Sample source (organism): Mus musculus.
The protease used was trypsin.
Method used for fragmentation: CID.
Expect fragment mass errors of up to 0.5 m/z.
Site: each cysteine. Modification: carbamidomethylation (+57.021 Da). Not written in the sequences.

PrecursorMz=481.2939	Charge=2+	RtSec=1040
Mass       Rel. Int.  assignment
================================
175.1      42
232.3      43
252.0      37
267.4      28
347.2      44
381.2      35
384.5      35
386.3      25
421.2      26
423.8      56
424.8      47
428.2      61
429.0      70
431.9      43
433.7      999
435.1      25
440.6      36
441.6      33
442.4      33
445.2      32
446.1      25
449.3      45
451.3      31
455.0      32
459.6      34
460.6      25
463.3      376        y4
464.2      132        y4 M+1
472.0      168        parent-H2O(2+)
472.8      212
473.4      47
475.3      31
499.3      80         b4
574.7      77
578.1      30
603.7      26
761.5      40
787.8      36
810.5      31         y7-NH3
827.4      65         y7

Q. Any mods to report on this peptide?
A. Yes, it carries a heavy SILAC label on K1, a heavy SILAC label on K3 and a heavy SILAC label on K8.

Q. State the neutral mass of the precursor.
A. Mass (neutral) 960.573 Da, computed as (m/z − 1.00728) × 2.

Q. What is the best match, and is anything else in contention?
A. K(+6.02)DK(+6.02)DPVNK(+6.02)
ID confidence: highly likely
Lower-ranked matches: n/a

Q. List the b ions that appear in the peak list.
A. b4.